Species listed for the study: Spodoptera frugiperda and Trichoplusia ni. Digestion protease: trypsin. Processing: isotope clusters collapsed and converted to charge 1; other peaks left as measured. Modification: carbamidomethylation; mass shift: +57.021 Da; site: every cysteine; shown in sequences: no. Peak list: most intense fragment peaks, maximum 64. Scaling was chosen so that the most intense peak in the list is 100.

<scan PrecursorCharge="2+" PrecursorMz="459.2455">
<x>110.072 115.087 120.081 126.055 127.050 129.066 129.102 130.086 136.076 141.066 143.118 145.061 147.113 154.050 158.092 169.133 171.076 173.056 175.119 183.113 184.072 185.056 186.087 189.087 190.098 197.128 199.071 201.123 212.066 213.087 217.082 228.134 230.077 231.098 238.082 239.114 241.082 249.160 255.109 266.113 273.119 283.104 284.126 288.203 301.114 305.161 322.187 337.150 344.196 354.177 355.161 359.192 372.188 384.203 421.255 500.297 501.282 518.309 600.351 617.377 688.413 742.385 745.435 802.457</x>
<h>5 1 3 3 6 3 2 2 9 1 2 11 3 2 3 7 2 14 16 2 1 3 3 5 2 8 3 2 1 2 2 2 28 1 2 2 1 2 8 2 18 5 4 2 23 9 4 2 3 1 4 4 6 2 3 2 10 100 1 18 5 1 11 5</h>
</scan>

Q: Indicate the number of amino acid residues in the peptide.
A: Residue count: 9.

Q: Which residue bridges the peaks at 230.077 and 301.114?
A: The peaks are 71.037 apart, matching alanine (A) with residue mass 71.037.

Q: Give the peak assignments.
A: 120.08 is F immonium, 129.07 is int(GA), 145.06 is a2, 158.09 is y1-NH3, 169.13 is int(VP-CO), 173.06 is b2, 175.12 is y1, 186.09 is int(GGA), 197.13 is int(VP), 212.07 is b3-H2O, 228.13 is int(GAV), 230.08 is b3, 273.12 is a4, 283.10 is b4-H2O, 301.11 is b4, 305.16 is y2-NH3, 322.19 is y2, 344.20 is int(PVF), 421.26 is y3, 500.30 is y4-H2O, 501.28 is y4-NH3, 518.31 is y4, 600.35 is y5-NH3, 617.38 is y5, 688.41 is y6, 745.44 is y7, 802.46 is y8

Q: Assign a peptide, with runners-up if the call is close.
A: N(+0.98)GGAVPVFR
Posterior probability: 0.99

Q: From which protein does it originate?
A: Malonate--CoA ligase ACSF3, mitochondrial (LOC118277378, A0A9R0DG07, Spodoptera frugiperda), residues 50 to 58; number of other genes with the same peptide: 1.

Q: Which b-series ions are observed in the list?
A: b2, b3 and b4.

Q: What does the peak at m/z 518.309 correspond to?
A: That peak, m/z 518.309, is y4: the last 4 residues (PVFR), charge 1+.

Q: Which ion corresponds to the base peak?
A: The annotation at m/z 518.309 is y4, which stands for the last 4 residues (PVFR), charge 1+.